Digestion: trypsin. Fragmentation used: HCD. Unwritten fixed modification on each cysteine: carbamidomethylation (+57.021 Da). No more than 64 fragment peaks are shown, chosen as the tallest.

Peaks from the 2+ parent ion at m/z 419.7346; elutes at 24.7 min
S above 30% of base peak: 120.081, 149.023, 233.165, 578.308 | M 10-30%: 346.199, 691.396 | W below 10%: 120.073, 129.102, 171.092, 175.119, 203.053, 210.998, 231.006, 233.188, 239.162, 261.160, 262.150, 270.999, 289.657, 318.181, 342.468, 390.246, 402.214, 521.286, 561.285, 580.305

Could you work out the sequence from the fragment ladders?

The uncharged mass of the precursor at m/z 419.7346 (2+) is 837.455 Da.

y series read C-terminus first; origin at water plus a proton (19.018):
y1 175.119: +156.101 = R
y2 262.150: +87.031 = S
y3 390.246: +128.096 = K
y4 521.286: +131.040 = M
y5 578.308: +57.022 = G
y6 691.396: +113.088 = L/I
Mass difference, last y ion to MH+: 147.07 = F

b ladder, starting at 1.007 for a proton, read from the N-terminus:
b2 261.160: +260.153 = a gap (could be F + L/I, in either order)
b3 318.181: +57.021 = G

For the matched peptide, FIGMKSR, the calculated mass is 837.453 Da. Note that the steps do not separate L from I.

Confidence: near certain, 99%
Annotation:
120.081  Imm-F
175.119  y1
233.165  a2
261.160  b2
262.150  y2
289.657  y5++
318.181  b3
346.199  y6++
390.246  y3
521.286  y4
561.285  y5-NH3
578.308  y5
691.396  y6